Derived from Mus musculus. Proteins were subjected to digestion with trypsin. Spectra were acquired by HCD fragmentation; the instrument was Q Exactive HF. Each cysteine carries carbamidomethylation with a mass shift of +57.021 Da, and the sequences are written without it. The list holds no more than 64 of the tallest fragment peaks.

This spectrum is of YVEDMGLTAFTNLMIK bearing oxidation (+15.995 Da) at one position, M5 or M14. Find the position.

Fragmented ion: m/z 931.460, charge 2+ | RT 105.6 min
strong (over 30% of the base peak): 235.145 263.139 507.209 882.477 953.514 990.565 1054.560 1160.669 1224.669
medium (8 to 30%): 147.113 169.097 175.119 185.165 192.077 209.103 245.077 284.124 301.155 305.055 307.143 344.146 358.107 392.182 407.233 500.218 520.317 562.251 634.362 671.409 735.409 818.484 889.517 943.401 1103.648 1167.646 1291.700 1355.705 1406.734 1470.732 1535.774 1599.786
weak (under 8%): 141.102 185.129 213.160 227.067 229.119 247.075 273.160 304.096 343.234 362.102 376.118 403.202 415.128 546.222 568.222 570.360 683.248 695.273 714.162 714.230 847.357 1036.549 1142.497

Modification at M14 explains y8 at 953.514, y9 at 1054.560 and y11 at 1224.669; modification at M5 does not. The peptide is YVEDMGLTAFTNLM(ox)IK; the site is M14.

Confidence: very strong, 99%
Annotation: y1 147.113; internal ED-H2O 227.067; internal VE 229.119; a2 235.145; internal ED 245.077; internal DM 247.075; b2 263.139; internal DMG 304.096; y3-CH4SO 343.234; internal VED 344.146; internal EDM-H2O 358.107; internal EDM 376.118; b3 392.182; internal MGLT 403.202; y3 407.233; b4 507.209; y4 520.317; y5-CH4SO 570.360; y5 634.362; y6-CH4SO 671.409; b6 695.273; y6 735.409; y7-CH4SO 818.484; y7 882.477; y8-CH4SO 889.517; y8 953.514; y9-CH4SO 990.565; y9-H2O 1036.549; y9 1054.560; y10-CH4SO 1103.648; y11-CH4SO 1160.669; y10 1167.646; y11 1224.669; y12 1355.705; y13-CH4SO 1406.734; y13 1470.732; y14-CH4SO 1535.774; y14 1599.786